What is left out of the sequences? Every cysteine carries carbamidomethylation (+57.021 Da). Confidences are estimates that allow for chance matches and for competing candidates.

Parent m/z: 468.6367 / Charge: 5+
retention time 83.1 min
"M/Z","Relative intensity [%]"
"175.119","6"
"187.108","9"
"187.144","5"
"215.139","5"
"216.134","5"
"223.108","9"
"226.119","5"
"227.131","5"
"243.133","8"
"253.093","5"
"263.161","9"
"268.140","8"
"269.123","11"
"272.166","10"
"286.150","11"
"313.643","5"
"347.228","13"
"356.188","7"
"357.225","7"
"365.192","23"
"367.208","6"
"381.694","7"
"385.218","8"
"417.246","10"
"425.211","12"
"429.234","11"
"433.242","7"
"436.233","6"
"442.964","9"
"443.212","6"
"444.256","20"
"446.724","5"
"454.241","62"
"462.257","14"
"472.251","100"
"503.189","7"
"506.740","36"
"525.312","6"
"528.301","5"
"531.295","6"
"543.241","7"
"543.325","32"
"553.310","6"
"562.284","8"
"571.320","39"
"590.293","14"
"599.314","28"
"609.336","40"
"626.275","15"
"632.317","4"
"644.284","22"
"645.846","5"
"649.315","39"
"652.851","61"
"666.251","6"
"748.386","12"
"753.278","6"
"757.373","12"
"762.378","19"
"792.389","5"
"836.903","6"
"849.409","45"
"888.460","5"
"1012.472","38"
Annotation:
  347.23 y(3)
  462.26 y(4)
  599.31 y(5)
  762.38 y(6)
  381.69 y(6)++
  849.41 y(7)
  425.21 y(7)++
  1012.47 y(8)
  506.74 y(8)++
  286.15 b(2)
  385.22 b(3)
  472.25 b(4)
  571.32 b(5)
  268.14 b(2)-H2O
  269.12 b(2)-NH3
  367.21 b(3)-H2O
  454.24 b(4)-H2O
  553.31 b(5)-H2O
  357.23 a(3)
  444.26 a(4)
  543.33 a(5)
  187.11 int VS
  187.14 int TI-CO
  215.14 int TI
  216.13 int SK
  253.09 int HD
  503.19 int SYHD
  543.24 int PSKDD
  644.28 int PSKDDT
Sequence: ERVSVPSKDDTIYSYHDSIK (prob. 99%)
Molecular formula: C102H159N27O36; Mass error: +1.3 ppm; Share of listed intensity explained: 60%; Measured neutral mass: 2338.147 Da; Residues whose order the peaks leave open: E1-R2, P6-I12, S18-K20

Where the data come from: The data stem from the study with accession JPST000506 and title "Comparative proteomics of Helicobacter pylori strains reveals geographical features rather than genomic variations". Digestion enzyme: trypsin.